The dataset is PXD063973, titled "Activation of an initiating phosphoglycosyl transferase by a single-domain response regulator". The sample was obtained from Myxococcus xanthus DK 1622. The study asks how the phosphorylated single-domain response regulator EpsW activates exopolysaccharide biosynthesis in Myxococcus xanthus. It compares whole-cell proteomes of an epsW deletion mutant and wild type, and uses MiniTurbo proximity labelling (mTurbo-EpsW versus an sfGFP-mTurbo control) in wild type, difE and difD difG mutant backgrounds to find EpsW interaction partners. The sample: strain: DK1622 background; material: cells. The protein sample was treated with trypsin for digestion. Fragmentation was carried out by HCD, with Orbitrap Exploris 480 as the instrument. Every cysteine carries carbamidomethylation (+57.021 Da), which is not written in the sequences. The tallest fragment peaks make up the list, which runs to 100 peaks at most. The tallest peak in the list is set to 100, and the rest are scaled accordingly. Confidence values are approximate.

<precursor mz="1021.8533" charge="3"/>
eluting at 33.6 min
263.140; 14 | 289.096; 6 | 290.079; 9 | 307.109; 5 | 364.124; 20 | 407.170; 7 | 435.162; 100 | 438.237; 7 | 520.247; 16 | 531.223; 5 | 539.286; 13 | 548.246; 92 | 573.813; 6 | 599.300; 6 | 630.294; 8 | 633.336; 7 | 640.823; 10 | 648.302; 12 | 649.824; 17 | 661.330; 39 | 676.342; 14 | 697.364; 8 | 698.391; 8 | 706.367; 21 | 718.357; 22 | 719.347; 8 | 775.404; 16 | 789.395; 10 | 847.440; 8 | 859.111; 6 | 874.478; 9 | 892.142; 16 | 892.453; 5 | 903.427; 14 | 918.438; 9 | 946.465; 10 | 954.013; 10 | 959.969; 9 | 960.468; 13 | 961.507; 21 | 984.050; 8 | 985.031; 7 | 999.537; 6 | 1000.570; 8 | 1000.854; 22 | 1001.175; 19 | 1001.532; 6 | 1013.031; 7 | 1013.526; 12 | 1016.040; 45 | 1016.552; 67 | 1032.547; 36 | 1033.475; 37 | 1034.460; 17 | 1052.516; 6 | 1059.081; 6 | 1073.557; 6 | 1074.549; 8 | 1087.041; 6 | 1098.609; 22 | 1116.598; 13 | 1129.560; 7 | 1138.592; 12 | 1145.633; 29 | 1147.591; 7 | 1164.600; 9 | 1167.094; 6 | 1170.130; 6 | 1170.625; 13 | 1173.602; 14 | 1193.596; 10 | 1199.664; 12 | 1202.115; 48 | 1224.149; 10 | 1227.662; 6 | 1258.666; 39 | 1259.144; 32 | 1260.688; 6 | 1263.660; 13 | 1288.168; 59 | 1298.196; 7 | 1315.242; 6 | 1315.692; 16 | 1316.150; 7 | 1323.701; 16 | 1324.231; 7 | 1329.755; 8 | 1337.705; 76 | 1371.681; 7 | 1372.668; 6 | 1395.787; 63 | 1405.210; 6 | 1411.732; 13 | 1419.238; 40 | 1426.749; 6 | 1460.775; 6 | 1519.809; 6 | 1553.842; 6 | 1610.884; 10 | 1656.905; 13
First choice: [-17.0265]-QHDALLGAEDPKLSEM[+15.9949]ALLASVVHTYQK (secure)
Formula: C135H215N35O44S | Theoretical neutral mass: 3062.5383 Da | Explained intensity: 44% | Bond coverage: 19 of 27 | From protein: Propionyl-CoA carboxylase, alpha subunit (pccA, Q1DDA2) | Organism: Myxococcus xanthus | Precursor neutral mass: 3062.538 Da | Stretches of unproven order: Q1-D3, P11-L13, S14-M16, Y26-K28
Fragment ions:
438.237 → y3+
539.286 → y4+
676.342 → y5+
775.404 → y6+
874.478 → y7+
961.507 → y8+
1032.547 → y9+
1145.633 → y10+
1329.755 → y12+
1016.040 → y18++
1073.557 → y19++
1173.602 → y21++
1202.115 → y22++
1258.666 → y23++
364.124 → b3+
435.162 → b4+
548.246 → b5+
661.330 → b6+
718.357 → b7+
789.395 → b8+
918.438 → b9+
1033.475 → b10+
1371.681 → b13+
903.427 → b17++
959.969 → b18++
984.050 → y18-CH4SO++
1129.560 → y20-NH3++
1164.600 → y21-H2O++
1193.596 → y22-NH3++
531.223 → b5-NH3+
1087.041 → b21-NH3++
407.170 → a4+
633.336 → a6+
960.468 → b18++ isotope
Apparently also in the isolation window: FDVAGGTPVTPIEVSGEVLR (2+), giving b7+ 648.302, y10+ 1098.609, y11+ 1199.664, y13+ 1395.787, y16+ 1610.884